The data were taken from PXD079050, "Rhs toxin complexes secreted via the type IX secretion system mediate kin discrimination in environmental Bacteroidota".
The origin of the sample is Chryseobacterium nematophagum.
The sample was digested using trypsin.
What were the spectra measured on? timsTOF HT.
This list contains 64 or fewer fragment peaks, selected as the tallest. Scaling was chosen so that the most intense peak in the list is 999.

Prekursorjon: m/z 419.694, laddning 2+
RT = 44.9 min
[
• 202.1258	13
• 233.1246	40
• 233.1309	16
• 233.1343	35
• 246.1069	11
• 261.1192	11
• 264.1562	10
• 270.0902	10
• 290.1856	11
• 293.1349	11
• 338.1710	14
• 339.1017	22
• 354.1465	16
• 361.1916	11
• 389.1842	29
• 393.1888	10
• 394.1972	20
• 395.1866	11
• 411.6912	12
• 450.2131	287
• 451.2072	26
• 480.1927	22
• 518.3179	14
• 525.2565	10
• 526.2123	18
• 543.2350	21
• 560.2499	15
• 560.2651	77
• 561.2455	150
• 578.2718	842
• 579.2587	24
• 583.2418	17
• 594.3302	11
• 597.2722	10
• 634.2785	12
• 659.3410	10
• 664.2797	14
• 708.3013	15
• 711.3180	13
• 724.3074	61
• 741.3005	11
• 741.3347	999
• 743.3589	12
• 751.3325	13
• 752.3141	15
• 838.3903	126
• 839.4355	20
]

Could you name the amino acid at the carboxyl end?
Arginine, written R.

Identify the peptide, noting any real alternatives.
1) PYQGMSR: high

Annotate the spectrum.
a(2) 233.13, b(2) 261.12, a(3) 361.19, b(3) 389.18, y(3) 393.19, y(4) 450.21, internal YQGM 480.19, y(5)-H2O 560.27, y(5)-NH3 561.25, y(5) 578.27, b(6) 664.28, y(6)-NH3 724.31, y(6) 741.33, p 838.39

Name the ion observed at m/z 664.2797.
That peak, m/z 664.2797, is b(6): the first 6 residues (PYQGMS), charge 1+.

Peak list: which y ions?
y3, y4, y5 and y6.

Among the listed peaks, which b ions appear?
b2, b3 and b6.

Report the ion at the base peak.
m/z 741.3347 is identified as y(6), representing the last 6 residues (YQGMSR), charge 1+.